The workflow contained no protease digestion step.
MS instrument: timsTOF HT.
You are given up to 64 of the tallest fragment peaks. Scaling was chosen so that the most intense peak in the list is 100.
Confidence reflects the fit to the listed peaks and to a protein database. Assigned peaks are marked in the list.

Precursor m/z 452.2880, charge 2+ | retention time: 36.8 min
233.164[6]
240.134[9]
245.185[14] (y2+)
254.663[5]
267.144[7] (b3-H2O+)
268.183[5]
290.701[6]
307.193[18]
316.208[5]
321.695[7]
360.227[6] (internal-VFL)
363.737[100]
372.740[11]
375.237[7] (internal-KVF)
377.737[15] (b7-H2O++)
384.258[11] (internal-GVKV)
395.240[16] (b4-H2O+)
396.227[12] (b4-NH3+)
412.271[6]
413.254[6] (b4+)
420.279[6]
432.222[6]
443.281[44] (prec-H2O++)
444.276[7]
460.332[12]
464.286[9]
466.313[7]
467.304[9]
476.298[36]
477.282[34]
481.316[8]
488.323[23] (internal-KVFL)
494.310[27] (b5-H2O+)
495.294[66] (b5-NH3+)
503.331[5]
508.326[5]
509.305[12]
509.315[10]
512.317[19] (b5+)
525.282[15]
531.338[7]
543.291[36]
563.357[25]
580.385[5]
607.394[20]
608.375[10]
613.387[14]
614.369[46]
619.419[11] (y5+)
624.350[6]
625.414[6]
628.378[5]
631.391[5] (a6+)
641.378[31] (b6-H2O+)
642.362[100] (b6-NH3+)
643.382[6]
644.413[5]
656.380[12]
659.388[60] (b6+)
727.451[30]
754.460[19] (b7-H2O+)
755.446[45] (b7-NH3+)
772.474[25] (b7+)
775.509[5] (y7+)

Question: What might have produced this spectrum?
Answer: QGVKVFLI (secure)

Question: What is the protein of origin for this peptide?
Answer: Ran-binding protein 3 (Ranbp3, Q9CT10), residues 407 to 414.

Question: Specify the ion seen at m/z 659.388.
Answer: For m/z 659.388, the assignment is b6+: the first 6 residues (QGVKVF), charge 1+.